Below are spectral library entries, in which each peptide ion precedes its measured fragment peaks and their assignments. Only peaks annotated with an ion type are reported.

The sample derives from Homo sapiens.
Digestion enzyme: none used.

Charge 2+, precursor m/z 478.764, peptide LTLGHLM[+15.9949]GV
157.10 (6) <y2-H2O>
175.11 (14) <y2>
187.14 (62) <a2>
197.13 (17) <b2-H2O>
215.14 (38) <b2>
308.17 (32) <int. LGH>
409.22 (11) <int. TLGH>
421.26 (18) <int. LGHL>
504.29 (9) <b5-H2O>
522.31 (12) <b5>
565.31 (14) <y6-CH4SO>
572.29 (12) <y5>
629.31 (30) <y6>
678.39 (30) <y7-CH4SO>
742.39 (100) <y7>
782.43 (13) <b7>
843.43 (78) <y8>
Confidence in the match: very strong

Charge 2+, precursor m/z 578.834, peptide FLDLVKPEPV
120.08 (90) <F immonium>
121.08 (8) <F immonium isotope>
215.14 (48) <y2>
233.17 (100) <a2>
261.16 (42) <b2>
376.19 (17) <b3>
441.23 (27) <y4>
569.33 (32) <y5>
668.40 (19) <y6>
896.50 (40) <y8>
Confidence in the match: very strong

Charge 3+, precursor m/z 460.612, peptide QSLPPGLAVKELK
129.10 (6) <y1-H2O>
130.09 (2) <y1-NH3>
147.11 (4) <y1>
155.08 (1) <int. PG>
183.15 (1) <int. LP-CO>
198.09 (2) <b2-H2O>
199.07 (1) <b2-NH3>
211.14 (1) <int. LP>
216.10 (2) <b2>
252.13 (2) <int. PPG>
260.20 (7) <y2>
268.17 (1) <int. PGL>
311.17 (4) <b3-H2O>
329.18 (2) <b3>
339.20 (1) <int. PGLA>
365.22 (2) <int. LPPG>
371.23 (3) <y3-H2O>
389.24 (2) <y3>
408.22 (3) <b4-H2O>
436.26 (1) <int. PPGLA>
535.33 (2) <int. PPGLAV>
562.30 (14) <b6-H2O>
580.31 (1) <b6>
616.40 (8) <y5>
675.38 (4) <b7-H2O>
687.44 (17) <y6>
746.42 (3) <b8-H2O>
800.53 (3) <y7>
845.49 (2) <b9-H2O>
857.55 (10) <y8>
936.59 (2) <y9-H2O>
954.60 (50) <y9>
1051.65 (100) <y10>
1102.63 (3) <b11-H2O>
1164.74 (1) <y11>
Confidence in the match: very strong

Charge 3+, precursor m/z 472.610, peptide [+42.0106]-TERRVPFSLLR
175.12 (2) <y1>
488.32 (2) <y4>
568.29 (1) <b4-NH3>
635.39 (1) <y5>
667.35 (2) <b5-NH3>
732.44 (4) <y6>
1015.53 (1) <b8>
1100.62 (2) <a9>
1128.62 (3) <b9>
1143.71 (5) <y9>
1213.71 (2) <a10>
1241.70 (3) <b10>
1415.81 (100) <prec>
Confidence in the match: very strong

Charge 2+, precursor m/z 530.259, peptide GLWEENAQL
132.10 (48) <y1>
143.12 (69) <a2>
159.09 (100) <W immonium>
171.11 (17) <b2>
242.15 (20) <y2-H2O>
243.13 (49) <y2-NH3>
260.16 (9) <y2>
297.12 (9) <int. ENA-H2O>
315.13 (7) <int. ENA>
331.20 (4) <y3>
357.19 (12) <b3>
444.17 (8) <int. EENA>
486.23 (11) <b4>
559.22 (12) <int. WEEN>
712.30 (11) <b6-NH3>
729.32 (12) <b6>
783.33 (10) <b7-NH3>
800.35 (13) <b7>
Confidence in the match: very strong